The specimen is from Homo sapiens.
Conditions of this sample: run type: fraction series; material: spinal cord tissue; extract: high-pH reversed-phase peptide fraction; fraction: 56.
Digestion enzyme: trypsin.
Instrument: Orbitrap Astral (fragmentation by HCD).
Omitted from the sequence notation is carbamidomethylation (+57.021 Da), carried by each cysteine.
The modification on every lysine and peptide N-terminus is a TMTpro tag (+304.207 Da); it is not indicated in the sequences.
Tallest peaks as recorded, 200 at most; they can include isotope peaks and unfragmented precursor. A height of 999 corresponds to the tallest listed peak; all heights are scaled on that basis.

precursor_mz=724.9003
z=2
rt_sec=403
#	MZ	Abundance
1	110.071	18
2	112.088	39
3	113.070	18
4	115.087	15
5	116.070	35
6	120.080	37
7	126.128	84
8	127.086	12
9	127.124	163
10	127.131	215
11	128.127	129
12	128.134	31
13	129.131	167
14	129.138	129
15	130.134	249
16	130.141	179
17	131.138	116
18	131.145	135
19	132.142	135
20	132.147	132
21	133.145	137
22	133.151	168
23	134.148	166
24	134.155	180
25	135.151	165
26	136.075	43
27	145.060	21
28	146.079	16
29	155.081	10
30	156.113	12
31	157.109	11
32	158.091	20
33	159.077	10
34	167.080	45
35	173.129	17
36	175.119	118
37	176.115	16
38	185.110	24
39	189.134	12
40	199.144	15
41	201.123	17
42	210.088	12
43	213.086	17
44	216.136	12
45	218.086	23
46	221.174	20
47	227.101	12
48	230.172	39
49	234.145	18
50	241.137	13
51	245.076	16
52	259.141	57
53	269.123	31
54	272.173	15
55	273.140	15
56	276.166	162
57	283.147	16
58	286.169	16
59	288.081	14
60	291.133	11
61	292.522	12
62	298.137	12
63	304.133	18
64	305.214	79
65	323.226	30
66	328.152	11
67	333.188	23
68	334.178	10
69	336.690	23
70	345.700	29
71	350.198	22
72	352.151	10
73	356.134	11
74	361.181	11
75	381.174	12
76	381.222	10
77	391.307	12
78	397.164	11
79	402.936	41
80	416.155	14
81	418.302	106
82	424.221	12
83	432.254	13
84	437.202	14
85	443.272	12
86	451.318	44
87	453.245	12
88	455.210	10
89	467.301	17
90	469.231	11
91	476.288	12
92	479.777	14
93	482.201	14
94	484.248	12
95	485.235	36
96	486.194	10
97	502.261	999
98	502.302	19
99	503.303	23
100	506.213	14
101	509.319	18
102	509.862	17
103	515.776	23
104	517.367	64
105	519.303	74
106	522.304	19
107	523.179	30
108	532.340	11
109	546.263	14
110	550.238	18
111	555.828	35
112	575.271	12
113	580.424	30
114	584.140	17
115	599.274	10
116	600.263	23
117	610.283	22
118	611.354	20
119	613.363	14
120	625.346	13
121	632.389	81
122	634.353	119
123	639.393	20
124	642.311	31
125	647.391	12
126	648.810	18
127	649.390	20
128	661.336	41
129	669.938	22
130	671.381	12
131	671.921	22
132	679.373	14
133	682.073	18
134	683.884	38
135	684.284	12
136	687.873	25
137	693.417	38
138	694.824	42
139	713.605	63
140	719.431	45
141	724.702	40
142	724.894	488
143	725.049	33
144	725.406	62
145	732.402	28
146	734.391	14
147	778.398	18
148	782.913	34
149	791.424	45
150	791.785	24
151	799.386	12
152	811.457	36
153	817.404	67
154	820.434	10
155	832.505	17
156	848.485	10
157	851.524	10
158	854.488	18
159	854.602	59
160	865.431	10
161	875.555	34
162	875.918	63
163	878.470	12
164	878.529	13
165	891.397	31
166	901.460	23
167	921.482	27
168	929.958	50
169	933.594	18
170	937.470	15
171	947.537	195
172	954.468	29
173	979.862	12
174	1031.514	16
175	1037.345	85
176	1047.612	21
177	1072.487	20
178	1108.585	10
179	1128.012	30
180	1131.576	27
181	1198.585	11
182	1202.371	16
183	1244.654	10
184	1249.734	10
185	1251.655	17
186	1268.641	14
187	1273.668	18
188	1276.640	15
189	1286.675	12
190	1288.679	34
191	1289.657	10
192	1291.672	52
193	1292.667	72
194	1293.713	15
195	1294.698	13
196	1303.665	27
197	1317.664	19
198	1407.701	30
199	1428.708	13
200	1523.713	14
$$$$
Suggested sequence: LVDSLDPETR
Posterior probability: 99%
Other possibilities: n/a
Modifications: only the fixed ones; Elemental formula: C56[13C]7H106N14[15N]2O22; Theoretical neutral mass: 1447.7843 Da; Mass error: +1.2 ppm; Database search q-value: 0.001; Neutral mass: 1447.786 Da
Interpreted peaks: y(4) (502.261); prec++ (724.894); reporter ion (130.134); reporter ion (127.131); b(6) (947.537); reporter ion (134.155); reporter ion (130.141); reporter ion (133.151); reporter ion (129.131); reporter ion (134.148); reporter ion (135.151); reporter ion (127.124); y(2) (276.166); reporter ion (133.145); reporter ion (131.145); reporter ion (132.142); reporter ion (132.147); reporter ion (128.127); reporter ion (129.138); y(1) (175.119); reporter ion (131.138); b(1) (418.302); reporter ion (126.128); b(3) (632.389); tag ion (305.214); y(7) (817.404); b(2) (517.367); y(2)-NH3 (259.141); b(4) (719.431); imm(R-NH3) (112.088); y(4)-NH3 (485.235); reporter ion (128.134); y(5)-NH3 (600.263); y(1)-NH3 (158.091); int DP (213.086); b(5) (832.505); int SL (201.123); int SL-CO (173.129); y(4)-H2O (484.248); y(7)-H2O (799.386); int PE (227.101); y(1)-H2O (157.109); int PET (328.152); int LDPE (455.210); y(5)-H2O (599.274)